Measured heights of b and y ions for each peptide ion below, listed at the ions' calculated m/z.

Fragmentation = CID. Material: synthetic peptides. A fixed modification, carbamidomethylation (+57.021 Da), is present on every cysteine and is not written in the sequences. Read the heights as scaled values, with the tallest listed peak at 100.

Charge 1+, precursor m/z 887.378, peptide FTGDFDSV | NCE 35
```text
mz 770.299 intensity 79 b7
mz 740.310 intensity 9 y7
mz 683.267 intensity 100 b6
mz 639.262 intensity 22 y6
mz 582.241 intensity 2 y5
mz 568.240 intensity 44 b5
mz 467.214 intensity 8 y4
mz 421.172 intensity 27 b4
mz 320.145 intensity 2 y3
```

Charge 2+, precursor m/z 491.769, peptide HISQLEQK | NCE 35
```text
mz 845.473 intensity 20 y7
mz 836.426 intensity 9 b7
mz 732.389 intensity 100 y6
mz 708.367 intensity 30 b6
mz 645.357 intensity 2 y5
mz 579.325 intensity 7 b5
mz 517.298 intensity 2 y4
mz 466.241 intensity 3 b4
mz 423.240 intensity 1 y7++
mz 404.214 intensity 2 y3
mz 323.182 intensity 1 y5++
mz 290.166 intensity 2 b5++
mz 275.171 intensity 8 y2
mz 251.150 intensity 33 b2
```

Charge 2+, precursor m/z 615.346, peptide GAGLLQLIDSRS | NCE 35
```text
mz 1101.626 intensity 2 y10
mz 968.541 intensity 6 b10
mz 931.521 intensity 29 y8
mz 881.509 intensity 15 b9
mz 818.437 intensity 40 y7
mz 766.482 intensity 25 b8
mz 690.378 intensity 29 y6
mz 653.398 intensity 23 b7
mz 586.835 intensity 69 y11++
mz 577.294 intensity 46 y5
mz 562.825 intensity 100 b11++
mz 551.317 intensity 17 y10++
mz 540.314 intensity 19 b6
mz 466.264 intensity 8 y8++
mz 464.210 intensity 44 y4
mz 412.255 intensity 19 b5
mz 349.183 intensity 21 y3
mz 299.171 intensity 6 b4
mz 262.151 intensity 6 y2
```

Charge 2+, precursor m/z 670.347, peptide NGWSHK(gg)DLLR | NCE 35
```text
mz 1168.622 intensity 3 y8
mz 1165.575 intensity 9 b9
mz 1052.491 intensity 6 b8
mz 982.543 intensity 67 y7
mz 939.407 intensity 29 b7
mz 895.511 intensity 39 y6
mz 824.380 intensity 13 b6
mz 758.452 intensity 45 y5
mz 613.325 intensity 100 y9++
mz 584.815 intensity 64 y8++
mz 583.291 intensity 7 b9++
mz 582.242 intensity 12 b5
mz 526.749 intensity 12 b8++
mz 516.314 intensity 25 y4
mz 491.775 intensity 34 y7++
mz 470.207 intensity 6 b7++
mz 448.259 intensity 23 y6++
mz 445.183 intensity 5 b4
mz 412.694 intensity 4 b6++
mz 401.287 intensity 38 y3
mz 358.151 intensity 21 b3
mz 288.203 intensity 12 y2
```

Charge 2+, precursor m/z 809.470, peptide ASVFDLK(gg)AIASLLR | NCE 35
```text
mz 1443.821 intensity 17 b13
mz 1360.795 intensity 8 y11
mz 1330.737 intensity 12 b12
mz 1217.652 intensity 9 b11
mz 1213.726 intensity 32 y10
mz 1130.620 intensity 50 b10
mz 1098.699 intensity 30 y9
mz 1059.583 intensity 44 b9
mz 985.615 intensity 57 y8
mz 946.499 intensity 16 b8
mz 875.462 intensity 31 b7
mz 773.951 intensity 5 y13++
mz 743.477 intensity 100 y7
mz 730.435 intensity 19 y12++
mz 680.901 intensity 54 y11++
mz 672.440 intensity 58 y6
mz 665.872 intensity 1 b12++
mz 633.324 intensity 11 b6
mz 607.367 intensity 8 y10++
mz 559.356 intensity 97 y5
mz 549.853 intensity 8 y9++
mz 520.240 intensity 7 b5
mz 493.311 intensity 3 y8++
mz 488.319 intensity 86 y4
mz 473.753 intensity 1 b8++
mz 405.213 intensity 3 b4
mz 401.287 intensity 14 y3
mz 288.203 intensity 11 y2
mz 258.145 intensity 1 b3
```

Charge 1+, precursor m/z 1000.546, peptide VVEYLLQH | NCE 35
```text
mz 845.477 intensity 58 b7
mz 802.409 intensity 30 y6
mz 717.418 intensity 100 b6
mz 673.367 intensity 39 y5
mz 604.334 intensity 57 b5
mz 510.303 intensity 16 y4
mz 491.250 intensity 22 b4
mz 397.219 intensity 27 y3
mz 328.187 intensity 6 b3
mz 284.135 intensity 2 y2
```

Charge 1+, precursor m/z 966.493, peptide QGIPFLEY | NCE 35
```text
mz 785.419 intensity 21 b7
mz 781.413 intensity 3 y6
mz 668.329 intensity 100 y5
mz 656.377 intensity 9 b6
mz 543.293 intensity 3 b5
mz 424.208 intensity 2 y3
```

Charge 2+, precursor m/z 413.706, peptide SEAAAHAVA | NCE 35
```text
mz 737.358 intensity 22 b8
mz 638.289 intensity 11 b7
mz 610.331 intensity 82 y7
mz 567.252 intensity 2 b6
mz 539.294 intensity 18 y6
mz 468.257 intensity 15 y5
mz 430.193 intensity 2 b5
mz 397.219 intensity 7 y4
mz 370.190 intensity 3 y8++
mz 369.182 intensity 100 b8++
mz 359.156 intensity 8 b4
mz 319.648 intensity 8 b7++
mz 305.669 intensity 4 y7++
mz 288.119 intensity 17 b3
mz 260.160 intensity 1 y3
mz 217.082 intensity 54 b2
mz 199.113 intensity 2 y4++
mz 189.123 intensity 18 y2
```

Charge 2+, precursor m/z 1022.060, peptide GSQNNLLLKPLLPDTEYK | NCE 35
```text
mz 1733.943 intensity 7 b16
mz 1542.914 intensity 3 y13
mz 1503.853 intensity 12 b14
mz 1429.830 intensity 17 y12
mz 1316.746 intensity 24 y11
mz 1291.773 intensity 27 b12
mz 1203.662 intensity 30 y10
mz 1178.689 intensity 6 b11
mz 1075.567 intensity 100 y9
mz 1065.605 intensity 2 b10
mz 978.514 intensity 9 y8
mz 968.552 intensity 7 b9
mz 950.033 intensity 9 y16++
mz 949.007 intensity 4 b17++
mz 886.004 intensity 5 y15++
mz 867.475 intensity 3 b16++
mz 865.430 intensity 10 y7
mz 840.457 intensity 16 b8
mz 828.982 intensity 5 y14++
mz 802.954 intensity 2 b15++
mz 771.961 intensity 3 y13++
mz 752.346 intensity 52 y6
mz 727.373 intensity 5 b7
mz 694.917 intensity 2 b13++
mz 655.293 intensity 2 y5
mz 614.289 intensity 4 b6
mz 540.266 intensity 15 y4
mz 501.205 intensity 1 b5
mz 439.219 intensity 2 y3
mz 310.176 intensity 4 y2
```

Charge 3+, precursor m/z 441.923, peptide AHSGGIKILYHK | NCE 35
```text
mz 673.403 intensity 19 y5
mz 651.357 intensity 17 b7
mz 589.327 intensity 47 b11++
mz 560.319 intensity 23 y4
mz 558.332 intensity 100 y10++
mz 523.262 intensity 26 b6
mz 520.798 intensity 2 b10++
mz 514.816 intensity 6 y9++
mz 486.305 intensity 2 y8++
mz 447.235 intensity 6 y3
mz 410.178 intensity 4 b5
mz 401.253 intensity 4 y6++
mz 382.724 intensity 17 b8++
mz 337.205 intensity 21 y5++
mz 326.182 intensity 4 b7++
mz 296.135 intensity 6 b3
mz 284.172 intensity 4 y2
mz 209.103 intensity 43 b2
mz 147.113 intensity 6 y1
```

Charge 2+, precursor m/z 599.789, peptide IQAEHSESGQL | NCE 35
```text
mz 1067.475 intensity 6 b10
mz 957.427 intensity 31 y9
mz 939.417 intensity 14 b9
mz 886.390 intensity 3 y8
mz 882.395 intensity 16 b8
mz 795.363 intensity 24 b7
mz 757.348 intensity 4 y7
mz 666.321 intensity 3 b6
mz 620.289 intensity 3 y6
mz 579.289 intensity 6 b5
mz 543.247 intensity 8 y10++
mz 534.241 intensity 100 b10++
mz 533.257 intensity 3 y5
mz 479.217 intensity 30 y9++
mz 470.212 intensity 10 b9++
mz 442.230 intensity 3 b4
mz 441.701 intensity 2 b8++
mz 404.214 intensity 8 y4
mz 317.182 intensity 4 y3
mz 313.187 intensity 2 b3
mz 260.160 intensity 4 y2
mz 242.150 intensity 17 b2
```